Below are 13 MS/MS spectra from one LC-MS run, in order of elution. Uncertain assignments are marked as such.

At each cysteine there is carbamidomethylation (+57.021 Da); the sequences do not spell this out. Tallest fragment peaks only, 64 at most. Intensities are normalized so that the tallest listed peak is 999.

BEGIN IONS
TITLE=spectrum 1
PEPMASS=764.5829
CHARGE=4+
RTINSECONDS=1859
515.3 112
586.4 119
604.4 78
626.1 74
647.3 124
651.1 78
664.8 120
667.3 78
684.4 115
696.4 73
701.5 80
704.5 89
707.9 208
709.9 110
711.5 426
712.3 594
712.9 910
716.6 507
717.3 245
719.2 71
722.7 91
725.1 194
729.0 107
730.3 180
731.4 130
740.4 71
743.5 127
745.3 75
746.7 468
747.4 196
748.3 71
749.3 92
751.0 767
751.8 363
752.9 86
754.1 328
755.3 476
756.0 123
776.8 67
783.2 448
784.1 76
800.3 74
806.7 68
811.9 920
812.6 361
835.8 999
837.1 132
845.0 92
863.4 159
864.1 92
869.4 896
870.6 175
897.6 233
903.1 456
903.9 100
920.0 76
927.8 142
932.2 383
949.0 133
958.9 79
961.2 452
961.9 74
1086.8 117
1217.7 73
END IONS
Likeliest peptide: no reliable match

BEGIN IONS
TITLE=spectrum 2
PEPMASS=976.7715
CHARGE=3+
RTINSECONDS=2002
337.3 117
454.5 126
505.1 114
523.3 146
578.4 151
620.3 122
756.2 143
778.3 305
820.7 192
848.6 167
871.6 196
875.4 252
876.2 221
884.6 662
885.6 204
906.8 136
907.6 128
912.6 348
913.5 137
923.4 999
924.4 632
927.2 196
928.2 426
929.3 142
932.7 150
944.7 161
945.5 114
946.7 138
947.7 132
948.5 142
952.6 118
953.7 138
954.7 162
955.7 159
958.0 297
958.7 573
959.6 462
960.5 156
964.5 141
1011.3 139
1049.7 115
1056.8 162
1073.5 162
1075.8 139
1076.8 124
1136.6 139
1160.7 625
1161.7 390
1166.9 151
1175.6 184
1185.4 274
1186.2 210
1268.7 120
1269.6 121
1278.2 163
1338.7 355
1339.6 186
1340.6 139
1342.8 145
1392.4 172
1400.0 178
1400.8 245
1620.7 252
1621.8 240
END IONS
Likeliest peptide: KDEGEGAEASVGAGDHQEPGVETVGESASK as its M+1 isotope (confidence 0.55) or KDEGEGAEASVGAGDHQ(deam)EPGVETVGESASK (confidence 0.25) or something unlisted (confidence 0.20)
Deamidation and a 13C precursor both add about 1 Da.
Peak labels under the best match: 454.5 is y9++, 578.4 is y6, 756.2 is b16++, 778.3 is y8 or y15++, 875.4 is b18-H2O++ or b27+++, 884.6 is b18++, 928.2 is y19++, 952.6 is b20-H2O++, 1011.3 is b21++, 1056.8 is y22++, 1073.5 is b11, 1075.8 is b22++, 1160.7 is y12, 1161.7 is y12 M+1, 1175.6 is b24++, 1185.4 is y25++, 1268.7 is b26++, 1278.2 is y27++, 1338.7 is b28-H2O++, 1342.8 is y28++, 1400.0 is y29++, 1620.7 is b17-H2O, 1621.8 is b17-H2O M+1

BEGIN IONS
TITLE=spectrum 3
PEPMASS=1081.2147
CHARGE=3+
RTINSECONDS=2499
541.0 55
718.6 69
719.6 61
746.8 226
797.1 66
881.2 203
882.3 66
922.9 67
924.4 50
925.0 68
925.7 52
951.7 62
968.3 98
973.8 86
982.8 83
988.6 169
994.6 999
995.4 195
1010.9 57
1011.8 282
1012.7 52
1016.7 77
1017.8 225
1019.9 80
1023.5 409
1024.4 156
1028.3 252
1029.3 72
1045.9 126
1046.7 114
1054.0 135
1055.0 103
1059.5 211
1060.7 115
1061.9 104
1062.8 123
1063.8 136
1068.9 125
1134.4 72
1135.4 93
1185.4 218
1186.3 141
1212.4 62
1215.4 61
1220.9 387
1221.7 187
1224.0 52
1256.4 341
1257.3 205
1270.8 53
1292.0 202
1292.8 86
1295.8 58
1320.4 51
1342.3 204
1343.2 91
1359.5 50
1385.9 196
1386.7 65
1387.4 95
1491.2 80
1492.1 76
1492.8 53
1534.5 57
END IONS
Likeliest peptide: TASPLSTAAATM(ox)VSSSPATPSN(deam)IPHKPSQSTAK as its M+1 isotope (confidence 0.60) or TASPLSTAAATM(ox)VSSSPATPSNIPHKPSQSTAK as its M+2 isotope (confidence 0.25) or something unlisted (confidence 0.15)
Deamidation and a 13C precursor both add about 1 Da.
Peak labels under the best match: 541.0 is y10++, 718.6 is y7, 925.0 is y18++, 994.6 is y30+++, 1023.5 is y31+++, 1061.9 is y21++, 1135.4 is y22++, 1185.4 is y23++, 1220.9 is y24++, 1256.4 is y25++, 1292.0 is y26++, 1491.2 is y30++, 1492.8 is y14

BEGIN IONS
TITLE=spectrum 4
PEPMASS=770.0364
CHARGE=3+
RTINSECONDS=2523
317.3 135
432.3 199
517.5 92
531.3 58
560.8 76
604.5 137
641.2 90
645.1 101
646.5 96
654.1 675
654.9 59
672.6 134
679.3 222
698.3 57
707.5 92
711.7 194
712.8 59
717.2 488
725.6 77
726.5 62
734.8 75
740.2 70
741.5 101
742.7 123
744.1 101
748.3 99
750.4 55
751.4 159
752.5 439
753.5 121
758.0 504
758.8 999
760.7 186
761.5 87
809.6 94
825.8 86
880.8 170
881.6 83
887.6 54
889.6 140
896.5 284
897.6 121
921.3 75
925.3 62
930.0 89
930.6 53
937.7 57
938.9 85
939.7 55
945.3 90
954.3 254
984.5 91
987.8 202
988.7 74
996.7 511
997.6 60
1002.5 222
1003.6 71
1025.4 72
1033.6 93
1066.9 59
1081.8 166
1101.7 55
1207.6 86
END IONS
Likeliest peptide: GTDKEQDIDVSSHSYTIN(deam)GLK (confidence 0.98)
Bond coverage: 16 of 20
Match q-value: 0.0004
Peak labels: 317.3 is y3, 432.3 is y4, 517.5 is y9++, 531.3 is b5, 560.8 is y10++, 604.5 is y11++, 645.1 is y12-H2O++, 646.5 is y6, 654.1 is y12++, 679.3 is y18+++, 711.7 is y13++, 741.5 is b14-H2O++, 750.4 is b14++, 751.4 is y20+++, 809.6 is y7, 825.8 is y15++, 887.6 is b8, 889.6 is y16++, 896.5 is y8, 897.6 is y8 M+1, 930.0 is b17-H2O++, 938.9 is b17++, 954.3 is y17++, 984.5 is b9-H2O, 987.8 is b18-H2O++, 996.7 is b18++, 1002.5 is b9, 1003.6 is b9 M+1, 1033.6 is y9, 1081.8 is b20++, 1101.7 is b10, 1207.6 is y11

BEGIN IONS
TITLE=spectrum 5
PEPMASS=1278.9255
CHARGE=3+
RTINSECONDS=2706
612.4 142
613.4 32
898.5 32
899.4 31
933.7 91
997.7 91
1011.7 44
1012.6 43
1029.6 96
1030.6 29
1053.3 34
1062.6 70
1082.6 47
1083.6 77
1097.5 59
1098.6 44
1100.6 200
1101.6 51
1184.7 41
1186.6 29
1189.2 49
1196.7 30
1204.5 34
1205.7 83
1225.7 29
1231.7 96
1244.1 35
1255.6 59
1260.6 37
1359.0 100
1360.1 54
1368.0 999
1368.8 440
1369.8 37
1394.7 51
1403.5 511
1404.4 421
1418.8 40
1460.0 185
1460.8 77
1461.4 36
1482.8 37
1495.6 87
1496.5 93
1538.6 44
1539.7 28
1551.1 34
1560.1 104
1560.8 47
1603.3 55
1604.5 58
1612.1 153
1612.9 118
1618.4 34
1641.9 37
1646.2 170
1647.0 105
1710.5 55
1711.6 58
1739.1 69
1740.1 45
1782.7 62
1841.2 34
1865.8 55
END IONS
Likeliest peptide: AAQSGEGDEALAPTQ(deam)TLAEKPTEGPEAGGAEEEPPGGER (confidence 0.85) or AAQSGEGDEALAPTQTLAEKPTEGPEAGGAEEEPPGGER as its M+1 isotope (confidence 0.10)
Deamidation and a 13C precursor both add about 1 Da.
Bond coverage: 14 of 38
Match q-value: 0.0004
Peak labels under the best match: 612.4 is y6, 613.4 is y6 M+1, 898.5 is b10-H2O, 933.7 is y19++, 997.7 is y20++ or y30+++, 1029.6 is b11, 1030.6 is b11 M+1, 1082.6 is b12-H2O, 1083.6 is b12-NH3, 1097.5 is y22++, 1100.6 is b12, 1101.6 is b12 M+1, 1184.7 is y12, 1231.7 is y37+++, 1255.6 is y13, 1368.0 is y27++, 1403.5 is y28++, 1418.8 is b30++, 1460.0 is y29++, 1495.6 is y30++, 1538.6 is y16, 1539.7 is y16 M+1, 1560.1 is y31++, 1612.1 is b33++, 1641.9 is b17, 1646.2 is y33++, 1865.8 is y19

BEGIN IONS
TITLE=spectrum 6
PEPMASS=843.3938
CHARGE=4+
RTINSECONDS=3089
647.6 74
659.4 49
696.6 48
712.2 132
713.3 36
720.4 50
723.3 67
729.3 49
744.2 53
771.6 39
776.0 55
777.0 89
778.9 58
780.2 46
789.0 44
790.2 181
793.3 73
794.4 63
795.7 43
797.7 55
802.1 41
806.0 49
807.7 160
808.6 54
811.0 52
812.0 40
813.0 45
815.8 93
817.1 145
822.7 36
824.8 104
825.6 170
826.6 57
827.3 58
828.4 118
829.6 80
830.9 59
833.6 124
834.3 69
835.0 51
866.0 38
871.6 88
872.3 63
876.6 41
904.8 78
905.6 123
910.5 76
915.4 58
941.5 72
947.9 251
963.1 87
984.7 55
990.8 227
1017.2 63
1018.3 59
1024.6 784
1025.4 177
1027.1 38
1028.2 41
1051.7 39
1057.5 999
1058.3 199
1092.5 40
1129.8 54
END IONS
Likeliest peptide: AEVTEEVEDGKEEDEEEEAENALPIPANKR as its M+1 isotope (confidence 0.70) or AEVTEEVEDGKEEDEEEEAEN(deam)ALPIPANKR (confidence 0.15) or something unlisted (confidence 0.15)
Deamidation and a 13C precursor both add about 1 Da.
Peak labels under the best match: 659.4 is b6, 712.2 is y13++, 790.2 is y21+++, 871.6 is y23+++, 905.6 is y16++, 963.1 is y17++, 990.8 is y26+++, 1024.6 is y27+++, 1057.5 is y28+++

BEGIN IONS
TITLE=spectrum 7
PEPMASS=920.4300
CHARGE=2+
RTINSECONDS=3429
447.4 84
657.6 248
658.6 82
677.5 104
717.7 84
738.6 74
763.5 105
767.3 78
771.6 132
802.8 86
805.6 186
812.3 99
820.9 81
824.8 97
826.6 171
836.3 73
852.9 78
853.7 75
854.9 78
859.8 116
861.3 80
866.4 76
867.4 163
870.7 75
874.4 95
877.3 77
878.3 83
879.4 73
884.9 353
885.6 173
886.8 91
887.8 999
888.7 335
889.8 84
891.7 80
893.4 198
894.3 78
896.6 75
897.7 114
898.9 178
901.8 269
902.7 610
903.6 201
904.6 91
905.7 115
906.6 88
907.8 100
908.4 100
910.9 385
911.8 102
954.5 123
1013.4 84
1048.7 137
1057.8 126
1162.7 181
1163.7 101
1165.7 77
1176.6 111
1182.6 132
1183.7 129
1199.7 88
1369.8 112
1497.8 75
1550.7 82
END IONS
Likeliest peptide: SFEAEINYNNPLGTGGR as its M+1 isotope (confidence 0.65) or something unlisted (confidence 0.35)
Peak labels: 447.4 is y5, 657.6 is y7, 658.6 is y7 M+1, 677.5 is b6, 738.6 is y14++, 763.5 is a7, 771.6 is y8, 885.6 is y9, 886.8 is y9 M+1, 910.9 is parent-H2O++, 954.5 is b8, 1048.7 is y10, 1162.7 is y11, 1163.7 is y11 M+1, 1165.7 is b10-NH3, 1182.6 is b10, 1550.7 is b14

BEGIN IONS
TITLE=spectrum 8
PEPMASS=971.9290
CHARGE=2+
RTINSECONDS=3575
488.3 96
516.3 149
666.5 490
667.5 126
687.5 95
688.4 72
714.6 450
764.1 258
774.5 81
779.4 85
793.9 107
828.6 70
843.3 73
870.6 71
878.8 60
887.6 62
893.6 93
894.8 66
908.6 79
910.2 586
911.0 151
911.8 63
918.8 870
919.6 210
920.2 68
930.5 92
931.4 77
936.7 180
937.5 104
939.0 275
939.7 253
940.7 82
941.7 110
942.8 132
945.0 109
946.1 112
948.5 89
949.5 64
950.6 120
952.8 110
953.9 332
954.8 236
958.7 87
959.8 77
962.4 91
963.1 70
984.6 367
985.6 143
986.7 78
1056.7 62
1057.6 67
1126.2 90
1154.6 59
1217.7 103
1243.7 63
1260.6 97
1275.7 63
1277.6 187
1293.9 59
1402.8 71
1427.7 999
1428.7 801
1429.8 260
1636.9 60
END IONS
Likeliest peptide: WN(deam)DVPCNYNLPYVCK (confidence 0.75) or WNDVPCN(deam)YNLPYVCK (confidence 0.20)
Localization is not certain.
Peak labels under the best match: 488.3 is a4, 516.3 is b4, 666.5 is y5, 667.5 is y5 M+1, 714.6 is y11++, 764.1 is y12++, 779.4 is y6, 878.8 is y14++, 887.6 is b7, 893.6 is y7, 894.8 is y7 M+1, 963.1 is parent-H2O++, 1056.7 is y8, 1260.6 is b10-NH3, 1277.6 is b10, 1427.7 is y11, 1428.7 is y11 M+1, 1636.9 is b13

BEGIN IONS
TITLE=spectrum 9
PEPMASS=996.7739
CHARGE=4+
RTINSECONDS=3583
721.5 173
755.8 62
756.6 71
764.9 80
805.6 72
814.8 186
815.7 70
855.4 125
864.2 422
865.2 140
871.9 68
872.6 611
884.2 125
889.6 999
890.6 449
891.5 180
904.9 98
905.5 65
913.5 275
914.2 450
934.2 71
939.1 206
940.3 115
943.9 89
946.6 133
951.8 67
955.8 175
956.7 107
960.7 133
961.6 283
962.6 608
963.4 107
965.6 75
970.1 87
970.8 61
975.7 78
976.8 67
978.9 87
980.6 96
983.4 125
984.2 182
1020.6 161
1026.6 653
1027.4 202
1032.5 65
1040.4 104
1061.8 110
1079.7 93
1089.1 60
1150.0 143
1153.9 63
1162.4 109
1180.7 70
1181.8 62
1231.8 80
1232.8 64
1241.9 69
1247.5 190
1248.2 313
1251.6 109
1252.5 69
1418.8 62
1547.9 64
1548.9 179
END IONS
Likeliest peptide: QDQSVQKEEELTLVVVPRPEGVGTESSTAPAPSPPVPK as its M+1 isotope (confidence 0.75) or Q(deam)DQSVQKEEELTLVVVPRPEGVGTESSTAPAPSPPVPK (confidence 0.05) or something unlisted (confidence 0.20)
Deamidation and a 13C precursor both add about 1 Da.
Peak labels under the best match: 721.5 is y7, 764.9 is b13++, 864.2 is b15++, 872.6 is y9-NH3, 889.6 is y9, 890.6 is y9 M+1, 904.9 is y19++, 913.5 is b16++, 960.7 is y10, 1040.4 is b18++, 1061.8 is y11, 1079.7 is y22++ or b19-H2O++, 1150.0 is b33+++, 1247.5 is y36+++ or b36+++, 1547.9 is b29++

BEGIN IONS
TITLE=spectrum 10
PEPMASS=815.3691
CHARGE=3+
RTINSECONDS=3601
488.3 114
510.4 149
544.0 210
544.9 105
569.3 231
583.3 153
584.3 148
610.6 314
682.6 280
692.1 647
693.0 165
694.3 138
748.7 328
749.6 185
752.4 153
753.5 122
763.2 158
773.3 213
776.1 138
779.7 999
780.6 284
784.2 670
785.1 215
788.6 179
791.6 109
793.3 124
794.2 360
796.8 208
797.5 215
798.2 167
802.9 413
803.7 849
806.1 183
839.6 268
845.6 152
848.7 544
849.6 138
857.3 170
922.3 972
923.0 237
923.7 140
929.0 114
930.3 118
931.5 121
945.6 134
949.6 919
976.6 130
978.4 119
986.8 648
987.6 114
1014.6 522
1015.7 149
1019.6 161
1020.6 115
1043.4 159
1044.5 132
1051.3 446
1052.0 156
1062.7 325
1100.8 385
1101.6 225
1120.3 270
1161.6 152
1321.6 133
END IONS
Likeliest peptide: QDVEEFEALYDQ(deam)HSSEYVVR (confidence 0.60) or QDVEEFEALYDQHSSEYVVR as its M+1 isotope (confidence 0.30)
Deamidation and a 13C precursor both add about 1 Da.
Peak labels under the best match: 583.3 is b5-H2O, 610.6 is y10++, 692.1 is y11++, 748.7 is y12++, 752.4 is y6, 784.2 is y13++, 803.7 is b13++, 839.6 is y7, 848.7 is y14++, 922.3 is y15++, 930.3 is b8-H2O, 976.6 is y8, 986.8 is y16++, 1043.4 is b9-H2O, 1044.5 is b9-H2O M+1, 1051.3 is y17++, 1100.8 is y18++

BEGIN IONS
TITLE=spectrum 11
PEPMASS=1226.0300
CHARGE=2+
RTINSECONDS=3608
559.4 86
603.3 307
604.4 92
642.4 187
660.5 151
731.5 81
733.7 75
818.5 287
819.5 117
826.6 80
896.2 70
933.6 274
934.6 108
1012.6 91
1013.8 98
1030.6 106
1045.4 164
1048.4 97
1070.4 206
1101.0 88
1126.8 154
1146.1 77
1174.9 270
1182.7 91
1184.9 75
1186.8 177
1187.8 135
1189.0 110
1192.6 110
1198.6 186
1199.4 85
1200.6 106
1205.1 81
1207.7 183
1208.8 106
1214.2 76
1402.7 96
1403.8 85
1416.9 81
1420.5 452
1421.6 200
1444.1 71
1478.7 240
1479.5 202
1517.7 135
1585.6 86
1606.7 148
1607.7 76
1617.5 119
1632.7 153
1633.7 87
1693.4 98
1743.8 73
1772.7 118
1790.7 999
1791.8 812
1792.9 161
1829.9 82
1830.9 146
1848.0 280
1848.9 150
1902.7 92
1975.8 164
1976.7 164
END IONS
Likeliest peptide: TPLYGQPSWWGEDDSGAPSEDR as its M+1 isotope (confidence 0.99)
Bond coverage: 10 of 21
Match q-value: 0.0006
Peak labels: 603.3 is y5, 604.4 is y5 M+1, 642.4 is b6-H2O, 660.5 is b6, 731.5 is y7, 818.5 is y8, 819.5 is y8 M+1, 826.6 is b8-H2O, 896.2 is y16++, 933.6 is y9, 934.6 is y9 M+1, 1012.6 is b9-H2O, 1030.6 is b9, 1048.4 is y10, 1126.8 is y20++, 1198.6 is b10-H2O, 1199.4 is b10-H2O M+1, 1402.7 is b12, 1403.8 is b12 M+1, 1420.5 is y13, 1421.6 is y13 M+1, 1517.7 is b13, 1606.7 is y14, 1607.7 is y14 M+1, 1632.7 is b14, 1633.7 is b14 M+1, 1772.7 is y16-H2O, 1790.7 is y16, 1791.8 is y16 M+1, 1829.9 is b17-H2O, 1830.9 is b17-NH3, 1848.0 is b17, 1848.9 is b17 M+1, 1975.8 is y18, 1976.7 is y18 M+1

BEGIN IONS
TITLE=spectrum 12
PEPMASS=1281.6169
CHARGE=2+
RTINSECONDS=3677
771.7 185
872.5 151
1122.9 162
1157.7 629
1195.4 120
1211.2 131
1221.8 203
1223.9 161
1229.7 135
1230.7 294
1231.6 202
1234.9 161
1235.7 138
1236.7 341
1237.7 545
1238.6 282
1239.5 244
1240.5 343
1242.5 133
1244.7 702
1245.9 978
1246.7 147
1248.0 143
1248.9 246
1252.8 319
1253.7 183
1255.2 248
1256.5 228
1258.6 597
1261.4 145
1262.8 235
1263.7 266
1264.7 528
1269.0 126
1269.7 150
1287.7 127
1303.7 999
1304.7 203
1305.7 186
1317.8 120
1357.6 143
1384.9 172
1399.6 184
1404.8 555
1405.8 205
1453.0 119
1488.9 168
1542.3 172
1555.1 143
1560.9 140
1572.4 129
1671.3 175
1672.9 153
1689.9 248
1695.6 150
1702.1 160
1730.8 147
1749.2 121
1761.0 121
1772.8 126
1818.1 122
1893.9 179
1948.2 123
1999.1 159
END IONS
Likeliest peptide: DPSM(ox)SPLGAATLTPSSTCPSLIEGR as its M+1 isotope (confidence 0.85) or something unlisted (confidence 0.15)
Bond coverage: 6 of 24
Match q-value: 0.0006
Peak labels: 872.5 is b9, 1157.7 is b12, 1223.9 is y24++, 1230.7 is a13, 1258.6 is b13, 1303.7 is y12, 1304.7 is y12 M+1, 1404.8 is y13, 1405.8 is y13 M+1, 1672.9 is y16-NH3, 1689.9 is y16, 1761.0 is y17, 1772.8 is b18-H2O, 1818.1 is y18

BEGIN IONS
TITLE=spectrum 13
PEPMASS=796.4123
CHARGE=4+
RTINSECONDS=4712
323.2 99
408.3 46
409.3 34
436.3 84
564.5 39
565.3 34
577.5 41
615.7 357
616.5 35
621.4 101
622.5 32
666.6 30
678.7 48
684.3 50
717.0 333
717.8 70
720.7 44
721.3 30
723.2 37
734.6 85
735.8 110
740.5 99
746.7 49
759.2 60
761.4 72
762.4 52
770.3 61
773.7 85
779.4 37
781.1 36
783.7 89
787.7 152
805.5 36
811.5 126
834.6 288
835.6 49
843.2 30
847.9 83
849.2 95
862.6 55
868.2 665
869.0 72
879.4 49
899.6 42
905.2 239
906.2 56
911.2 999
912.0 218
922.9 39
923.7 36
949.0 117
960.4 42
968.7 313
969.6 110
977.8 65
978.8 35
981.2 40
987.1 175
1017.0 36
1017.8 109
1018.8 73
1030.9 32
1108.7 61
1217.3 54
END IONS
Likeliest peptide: QPNLETINLEWDHPEHPN(deam)GILIGYILR (confidence 0.80) or something unlisted (confidence 0.20)
Peak labels: 323.2 is b3-NH3, 436.3 is b4-NH3, 615.7 is y11++ or y16+++, 621.4 is y5, 622.5 is y5 M+1, 734.6 is y6, 834.6 is y21+++, 847.9 is y7, 868.2 is y22+++, 911.2 is y23+++, 949.0 is y24+++, 968.7 is b16-H2O++, 977.8 is b16++, 1017.8 is y9, 1018.8 is y9 M+1

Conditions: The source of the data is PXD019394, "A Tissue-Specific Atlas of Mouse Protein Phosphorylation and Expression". The sample under study is from Mus musculus. Experimental condition: run type: fraction series; material: brain; extract: whole proteome, in-gel tryptic digest; fraction: 3. Enzyme: trypsin. The mass spectrometer used was LTQ Orbitrap, with CID as the fragmentation method. Fragment masses are of low resolution, good to about 0.5 m/z.